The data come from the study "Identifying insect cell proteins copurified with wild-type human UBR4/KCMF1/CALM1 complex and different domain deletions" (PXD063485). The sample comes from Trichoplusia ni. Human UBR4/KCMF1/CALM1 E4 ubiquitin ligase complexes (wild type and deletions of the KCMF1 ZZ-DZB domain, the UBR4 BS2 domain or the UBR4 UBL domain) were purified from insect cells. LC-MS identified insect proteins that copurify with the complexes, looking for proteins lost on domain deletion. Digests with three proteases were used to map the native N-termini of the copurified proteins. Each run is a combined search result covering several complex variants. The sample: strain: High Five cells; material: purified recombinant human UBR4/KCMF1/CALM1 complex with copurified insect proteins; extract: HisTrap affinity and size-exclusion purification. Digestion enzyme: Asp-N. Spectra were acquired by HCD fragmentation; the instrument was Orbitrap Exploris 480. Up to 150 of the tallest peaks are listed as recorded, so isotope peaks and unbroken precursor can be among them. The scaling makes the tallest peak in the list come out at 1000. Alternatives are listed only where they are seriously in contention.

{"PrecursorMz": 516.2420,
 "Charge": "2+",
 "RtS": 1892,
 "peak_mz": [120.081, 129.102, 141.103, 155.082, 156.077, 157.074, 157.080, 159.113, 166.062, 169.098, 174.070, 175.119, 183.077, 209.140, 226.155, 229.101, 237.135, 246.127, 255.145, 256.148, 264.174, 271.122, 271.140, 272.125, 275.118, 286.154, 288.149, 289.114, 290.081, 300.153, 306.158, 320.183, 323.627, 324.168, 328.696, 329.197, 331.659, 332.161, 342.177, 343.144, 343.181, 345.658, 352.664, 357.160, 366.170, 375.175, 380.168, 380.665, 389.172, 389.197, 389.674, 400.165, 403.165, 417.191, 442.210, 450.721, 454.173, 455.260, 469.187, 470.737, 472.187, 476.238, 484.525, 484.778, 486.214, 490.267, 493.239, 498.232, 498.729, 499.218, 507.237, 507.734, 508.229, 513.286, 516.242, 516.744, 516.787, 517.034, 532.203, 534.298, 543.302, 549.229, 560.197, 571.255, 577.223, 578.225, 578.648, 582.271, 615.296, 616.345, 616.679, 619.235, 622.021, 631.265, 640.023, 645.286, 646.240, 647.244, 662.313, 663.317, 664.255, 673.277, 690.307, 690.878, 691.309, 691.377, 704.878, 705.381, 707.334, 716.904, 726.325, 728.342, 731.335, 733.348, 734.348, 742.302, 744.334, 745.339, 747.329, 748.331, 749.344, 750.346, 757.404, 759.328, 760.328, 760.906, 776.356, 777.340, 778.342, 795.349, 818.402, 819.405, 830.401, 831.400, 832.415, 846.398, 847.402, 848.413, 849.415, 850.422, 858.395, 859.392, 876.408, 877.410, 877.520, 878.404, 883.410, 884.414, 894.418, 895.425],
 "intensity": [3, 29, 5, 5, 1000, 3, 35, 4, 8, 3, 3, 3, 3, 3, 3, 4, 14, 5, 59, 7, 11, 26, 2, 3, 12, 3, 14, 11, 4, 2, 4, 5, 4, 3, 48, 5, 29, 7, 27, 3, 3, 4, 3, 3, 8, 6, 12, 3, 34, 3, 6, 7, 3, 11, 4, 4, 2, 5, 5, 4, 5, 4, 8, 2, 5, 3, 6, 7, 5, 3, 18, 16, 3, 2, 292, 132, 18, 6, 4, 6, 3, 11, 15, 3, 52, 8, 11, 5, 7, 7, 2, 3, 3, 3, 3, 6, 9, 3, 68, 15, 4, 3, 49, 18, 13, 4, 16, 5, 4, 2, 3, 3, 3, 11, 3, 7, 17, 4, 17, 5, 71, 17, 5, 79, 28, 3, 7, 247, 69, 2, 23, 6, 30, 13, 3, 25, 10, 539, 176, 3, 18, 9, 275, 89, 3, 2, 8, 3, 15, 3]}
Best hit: MREC(cam)ISVH
Match confidence: 99%
Mods: carbamidomethylation on C4 | Chemical formula: C41H70N14O13S2 | Matched intensity: 85% | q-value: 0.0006 | Precursor neutral mass: 1030.469 Da | Cleavage: one end was not made by the enzyme
Fragment annotation: 156.077: y1 | 848.413: a7 | 516.242: p^2+ | 876.408: b7 | 777.340: b6 | 849.415: a7 isotope | 516.744: p^2+ isotope | 877.410: b7 isotope | 759.328: b6-H2O | 749.344: a6 | 778.342: b6 isotope | 662.313: a5 | 255.145: y2 | 577.223: b4 | 690.307: b5 | 157.080: y1 isotope | 389.172: b6^2+ | 760.328: b6-H2O isotope | 342.177: y3 | 271.122: b2-NH3 | 858.395: b7-H2O | 507.237: p-H2O^2+ | 744.334: y6 | 750.346: a6 isotope | 507.734: p-H2O^2+ isotope | 560.197: b4-NH3 | 663.317: a5 isotope | 237.135: y2-H2O | 288.149: b2 | 691.309: b5 isotope | 380.168: b6-H2O^2+ | 289.114: b4^2+ | 417.191: b3 | 549.229: a4 | 859.392: b7-H2O isotope | 578.225: b4 isotope | 883.410: y7-NH3 | 615.296: y5 | 400.165: b3-NH3 | 256.148: y2 isotope | 389.674: b6^2+ isotope | 455.260: y4 | 290.081: internal EC(cam) | 442.210: y7-NH3^2+ | 450.721: y7^2+ | 745.339: y6 isotope | 345.658: b5^2+ | 884.414: y7-NH3 isotope | 673.277: b5-NH3 | 343.181: y3 isotope | 272.125: b2-NH3 isotope | 324.168: y3-H2O | 389.197: a3 | 726.325: y6-H2O | 850.422: a7 2nd isotope | 403.165: internal EC(cam)I